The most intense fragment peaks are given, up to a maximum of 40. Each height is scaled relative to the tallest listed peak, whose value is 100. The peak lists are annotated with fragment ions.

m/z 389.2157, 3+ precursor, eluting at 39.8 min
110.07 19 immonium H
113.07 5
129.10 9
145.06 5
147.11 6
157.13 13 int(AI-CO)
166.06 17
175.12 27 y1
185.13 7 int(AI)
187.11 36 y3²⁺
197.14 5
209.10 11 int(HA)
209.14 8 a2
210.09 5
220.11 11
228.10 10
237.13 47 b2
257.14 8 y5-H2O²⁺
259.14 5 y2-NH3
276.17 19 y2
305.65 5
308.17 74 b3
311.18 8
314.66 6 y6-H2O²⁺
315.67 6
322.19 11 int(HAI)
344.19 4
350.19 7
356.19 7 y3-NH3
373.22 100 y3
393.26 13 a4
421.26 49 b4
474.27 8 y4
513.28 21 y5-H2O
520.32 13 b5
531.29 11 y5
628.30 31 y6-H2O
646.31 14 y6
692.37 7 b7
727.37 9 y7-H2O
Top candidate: VHAIVN[Deamidated]GTPTR (99%)
Calculated monoisotopic mass: 1164.6251 Da; Precursor error: +0.1 ppm; Intensity explained: 85%; Bond coverage: 9 of 10; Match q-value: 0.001; Measured neutral mass: 1164.625 Da

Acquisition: Proteins were digested with trypsin. Run on Orbitrap Exploris 480, fragmented with HCD.